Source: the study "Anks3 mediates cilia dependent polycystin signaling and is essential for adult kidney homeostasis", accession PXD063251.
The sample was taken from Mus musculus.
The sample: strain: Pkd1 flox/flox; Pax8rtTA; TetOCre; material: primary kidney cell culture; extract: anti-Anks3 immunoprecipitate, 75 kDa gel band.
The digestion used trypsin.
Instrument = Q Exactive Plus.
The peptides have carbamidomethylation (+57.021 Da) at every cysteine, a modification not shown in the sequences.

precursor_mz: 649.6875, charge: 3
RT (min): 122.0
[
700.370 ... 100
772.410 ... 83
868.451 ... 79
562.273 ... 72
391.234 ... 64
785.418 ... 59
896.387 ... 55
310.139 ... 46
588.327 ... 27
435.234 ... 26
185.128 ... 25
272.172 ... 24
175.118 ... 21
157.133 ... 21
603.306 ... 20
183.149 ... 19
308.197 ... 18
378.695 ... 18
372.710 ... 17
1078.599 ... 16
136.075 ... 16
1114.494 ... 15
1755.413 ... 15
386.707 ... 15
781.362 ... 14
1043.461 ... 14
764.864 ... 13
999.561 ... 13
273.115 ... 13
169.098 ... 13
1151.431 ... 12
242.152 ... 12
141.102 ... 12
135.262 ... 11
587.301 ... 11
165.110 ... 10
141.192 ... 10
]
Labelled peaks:
391.234 → y3 +PFK
603.306 → y5 +PD
700.370 → y6 +P
868.451 → y8 +PA
1078.599 → y10 +PL
588.327 → y11(2+) +P
169.098 → b2 +AP
562.273 → b6
772.410 → b8 +PL
386.707 → b8(2+)
435.234 → b9(2+) +P
141.102 → a2
308.197 → int PLP
310.139 → int PPD
Putative peptide: APAHGQPLPPLPAPPDPFK
Match confidence: fairly confident, 90%
Modifications: none
Elemental formula: C93H139N23O23
Matched intensity: 57%
Bonds covered: 8 of 18
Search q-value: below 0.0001
Observed mass: 1946.041 Da
Residues the ladder does not order: A1-P2, A3-Q6, P7-L8, P10-L11, P12-A13, P15-D16, P17-K19